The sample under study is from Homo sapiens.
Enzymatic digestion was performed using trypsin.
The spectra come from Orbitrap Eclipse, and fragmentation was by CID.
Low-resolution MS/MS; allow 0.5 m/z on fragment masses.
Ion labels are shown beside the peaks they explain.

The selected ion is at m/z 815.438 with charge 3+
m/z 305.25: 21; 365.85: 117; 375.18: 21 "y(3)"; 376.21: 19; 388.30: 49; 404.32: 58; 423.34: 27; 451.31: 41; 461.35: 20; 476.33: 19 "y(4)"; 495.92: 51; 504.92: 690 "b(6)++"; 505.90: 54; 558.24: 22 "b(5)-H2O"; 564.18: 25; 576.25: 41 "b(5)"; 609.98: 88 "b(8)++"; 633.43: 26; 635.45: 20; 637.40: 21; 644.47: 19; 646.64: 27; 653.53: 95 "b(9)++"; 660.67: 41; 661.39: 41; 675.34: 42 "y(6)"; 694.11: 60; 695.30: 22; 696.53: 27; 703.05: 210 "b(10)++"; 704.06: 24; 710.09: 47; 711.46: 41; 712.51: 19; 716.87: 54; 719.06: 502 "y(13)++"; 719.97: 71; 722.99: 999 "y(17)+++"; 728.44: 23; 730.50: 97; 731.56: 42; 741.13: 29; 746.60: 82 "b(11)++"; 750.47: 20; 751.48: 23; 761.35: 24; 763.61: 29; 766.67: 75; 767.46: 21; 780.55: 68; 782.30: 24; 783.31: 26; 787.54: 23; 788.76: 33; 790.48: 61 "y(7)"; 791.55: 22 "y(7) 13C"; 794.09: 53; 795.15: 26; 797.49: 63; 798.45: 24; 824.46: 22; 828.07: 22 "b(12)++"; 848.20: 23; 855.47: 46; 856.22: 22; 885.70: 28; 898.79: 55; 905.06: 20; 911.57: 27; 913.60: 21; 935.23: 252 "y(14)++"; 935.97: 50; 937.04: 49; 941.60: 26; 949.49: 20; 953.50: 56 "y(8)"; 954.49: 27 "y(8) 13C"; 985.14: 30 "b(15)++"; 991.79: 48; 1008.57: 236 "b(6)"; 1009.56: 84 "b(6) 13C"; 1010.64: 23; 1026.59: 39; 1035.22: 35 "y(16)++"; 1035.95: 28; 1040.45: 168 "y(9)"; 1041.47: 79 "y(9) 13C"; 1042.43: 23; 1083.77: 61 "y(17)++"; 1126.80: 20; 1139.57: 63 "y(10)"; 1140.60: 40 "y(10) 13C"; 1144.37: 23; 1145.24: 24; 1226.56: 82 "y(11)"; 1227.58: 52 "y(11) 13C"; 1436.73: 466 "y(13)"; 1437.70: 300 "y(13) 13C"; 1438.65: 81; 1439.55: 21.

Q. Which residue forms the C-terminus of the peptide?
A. R, arginine.

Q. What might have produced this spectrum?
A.
- YDPSLK[+304.2071]PLSVSYDQATSLR, 99%

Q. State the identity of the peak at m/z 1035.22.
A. m/z 1035.22 represents y(16)++, namely the last 16 residues (SLKPLSVSYDQATSLR), charge 2+.

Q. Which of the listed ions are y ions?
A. y3, y4, y6, y7, y8, y9, y10, y11, y13, y14, y16 and y17.

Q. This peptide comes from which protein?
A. Carbonic anhydrase 2 (CA2, P00918), residues 40 to 58.

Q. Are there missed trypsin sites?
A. Missed sites: 0.